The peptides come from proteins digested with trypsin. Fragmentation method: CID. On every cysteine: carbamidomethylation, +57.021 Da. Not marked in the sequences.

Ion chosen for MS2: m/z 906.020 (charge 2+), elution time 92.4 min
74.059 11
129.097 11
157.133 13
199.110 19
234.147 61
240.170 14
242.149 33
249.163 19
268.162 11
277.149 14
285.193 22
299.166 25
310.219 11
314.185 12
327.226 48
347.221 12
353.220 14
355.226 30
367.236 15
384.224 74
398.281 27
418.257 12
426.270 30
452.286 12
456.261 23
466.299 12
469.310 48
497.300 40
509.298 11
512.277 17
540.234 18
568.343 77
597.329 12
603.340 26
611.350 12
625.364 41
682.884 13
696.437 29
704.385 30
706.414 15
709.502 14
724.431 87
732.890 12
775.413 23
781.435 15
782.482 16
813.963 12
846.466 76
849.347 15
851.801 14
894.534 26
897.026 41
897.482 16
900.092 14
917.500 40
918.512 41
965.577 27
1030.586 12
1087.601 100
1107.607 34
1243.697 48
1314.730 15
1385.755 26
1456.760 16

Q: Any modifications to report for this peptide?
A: Nope.

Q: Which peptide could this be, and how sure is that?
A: AIGLAAAGVGLAAATNAALSK
Certainty: very high

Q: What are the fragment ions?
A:
74.059  immonium T
157.133  a2
234.147  y2
242.149  b3
347.221  y3
355.226  b4
418.257  y4
426.270  b5
469.310  a6
497.300  b6
568.343  b7
603.340  y6
625.364  b8
696.437  a9
704.385  y7
706.414  b9-18
724.431  b9
813.963  y19^2
846.466  y9
894.534  b11
897.026  precursor-18^2
917.500  y10
965.577  b12
1030.586  y11
1087.601  y12
1243.697  y14
1314.730  y15
1385.755  y16

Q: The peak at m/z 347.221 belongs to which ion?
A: Ion y3 is the peak at m/z 347.221: the last 3 residues (LSK), charge 1+.